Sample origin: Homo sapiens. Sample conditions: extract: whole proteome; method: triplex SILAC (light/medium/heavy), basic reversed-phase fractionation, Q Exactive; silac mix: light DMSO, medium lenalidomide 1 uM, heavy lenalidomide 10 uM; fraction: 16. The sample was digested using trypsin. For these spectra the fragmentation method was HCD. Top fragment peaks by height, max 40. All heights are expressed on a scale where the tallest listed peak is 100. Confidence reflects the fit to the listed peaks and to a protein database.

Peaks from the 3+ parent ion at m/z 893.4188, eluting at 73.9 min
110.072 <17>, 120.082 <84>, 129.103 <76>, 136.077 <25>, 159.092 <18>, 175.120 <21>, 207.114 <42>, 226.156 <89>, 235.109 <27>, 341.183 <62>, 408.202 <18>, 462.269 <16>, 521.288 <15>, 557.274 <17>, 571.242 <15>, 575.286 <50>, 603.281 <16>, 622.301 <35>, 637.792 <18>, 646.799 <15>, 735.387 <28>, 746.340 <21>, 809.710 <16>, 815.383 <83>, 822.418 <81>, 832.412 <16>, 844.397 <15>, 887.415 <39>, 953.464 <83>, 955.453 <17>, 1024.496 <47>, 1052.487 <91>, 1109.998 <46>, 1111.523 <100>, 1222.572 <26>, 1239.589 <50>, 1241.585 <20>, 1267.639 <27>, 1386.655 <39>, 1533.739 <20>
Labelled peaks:
mz,ion
120.082,imm. F
175.120,y1
207.114,a2
226.156,internal PK
235.109,b2
341.183,internal PKD
462.269,y4
557.274,b5-H2O
571.242,internal PDDDK
575.286,b5
622.301,y5
637.792,b11-H2O²⁺
646.799,b11²⁺
735.387,y6
815.383,y21³⁺
822.418,y7
844.397,y22³⁺
887.415,precursor-H2O³⁺
953.464,y8
1024.496,y9
1052.487,y18²⁺
1109.998,y19²⁺
1111.523,y10
1222.572,y21²⁺
1239.589,y11
1386.655,y12
1533.739,y13
ID: FSPKDPDDDKFFQSAMSIC[Carbamidomethyl]SSLR 0.99
Modifications: carbamidomethylation on C19; Formula: C116H176N30O39S2; Intensity explained: 80%; Cleavages seen: 15 of 22; Protein: Small ribosomal subunit protein mS39 (PTCD3, Q96EY7); Protein's organism: Homo sapiens; Precursor neutral mass: 2677.235 Da; Residues whose order the peaks leave open: P3-K4, P6-K10, S20-L22